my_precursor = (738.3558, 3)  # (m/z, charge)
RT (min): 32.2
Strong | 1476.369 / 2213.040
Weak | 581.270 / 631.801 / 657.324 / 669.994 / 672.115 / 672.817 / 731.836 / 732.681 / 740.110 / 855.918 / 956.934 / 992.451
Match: TKADSFTANSHTTSNFDIQK
Probability correct: 0.60
Alternatives: something unlisted (prob. 0.40)
Neutral mass: 2212.046 Da
Labelled peaks: 672.817 = b13-18(2+) | 731.836 = y13(2+) | 732.681 = precursor-17(3+) | 855.918 = y15(2+) | 956.934 = y17(2+) | 992.451 = y18(2+) | 2213.040 = precursor

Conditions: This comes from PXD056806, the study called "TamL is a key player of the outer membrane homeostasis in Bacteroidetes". The sample analysed here came from Flavobacterium johnsoniae. The peptides come from proteins digested with trypsin. Acquired on timsTOF Pro.